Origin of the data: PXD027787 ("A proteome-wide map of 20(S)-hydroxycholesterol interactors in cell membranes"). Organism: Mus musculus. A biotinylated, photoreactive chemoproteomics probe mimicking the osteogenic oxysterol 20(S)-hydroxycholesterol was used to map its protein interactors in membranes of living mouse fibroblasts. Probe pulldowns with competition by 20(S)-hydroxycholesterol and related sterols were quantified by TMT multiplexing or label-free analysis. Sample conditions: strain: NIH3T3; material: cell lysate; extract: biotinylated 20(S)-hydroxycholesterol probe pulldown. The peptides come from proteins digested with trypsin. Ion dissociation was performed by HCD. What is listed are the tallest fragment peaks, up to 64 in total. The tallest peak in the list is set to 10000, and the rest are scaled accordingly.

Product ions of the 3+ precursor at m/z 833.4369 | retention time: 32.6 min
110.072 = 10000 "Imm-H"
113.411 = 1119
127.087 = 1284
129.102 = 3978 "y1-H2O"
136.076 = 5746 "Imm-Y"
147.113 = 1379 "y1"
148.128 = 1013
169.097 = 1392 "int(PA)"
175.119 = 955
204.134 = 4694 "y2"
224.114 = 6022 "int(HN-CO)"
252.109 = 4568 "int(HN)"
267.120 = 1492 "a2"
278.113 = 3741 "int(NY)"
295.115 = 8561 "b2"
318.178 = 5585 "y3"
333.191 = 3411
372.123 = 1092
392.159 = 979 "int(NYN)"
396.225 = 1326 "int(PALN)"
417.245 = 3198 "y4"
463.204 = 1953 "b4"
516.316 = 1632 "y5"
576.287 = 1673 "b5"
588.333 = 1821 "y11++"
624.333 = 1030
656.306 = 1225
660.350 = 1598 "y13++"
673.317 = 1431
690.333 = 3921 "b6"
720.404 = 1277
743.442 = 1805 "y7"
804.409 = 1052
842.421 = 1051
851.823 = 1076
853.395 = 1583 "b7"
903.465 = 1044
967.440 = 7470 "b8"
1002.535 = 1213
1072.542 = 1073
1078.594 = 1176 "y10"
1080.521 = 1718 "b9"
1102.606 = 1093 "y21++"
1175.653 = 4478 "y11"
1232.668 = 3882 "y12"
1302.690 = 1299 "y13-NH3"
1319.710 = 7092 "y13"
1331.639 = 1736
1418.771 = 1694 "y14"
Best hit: (carb)-NHPALNYNIVSGPPTHNIVVNGK
Conf.: probable, 85%
Competing matches: none of these - outside chance, 15%
Mods: carbamylation on the N-terminus
Molecular formula: C110H172N34O33
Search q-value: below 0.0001
Neutral mass: 2497.289 Da
Order taken from the database: N1-H2, P3-A4, P14-H16, N17-I18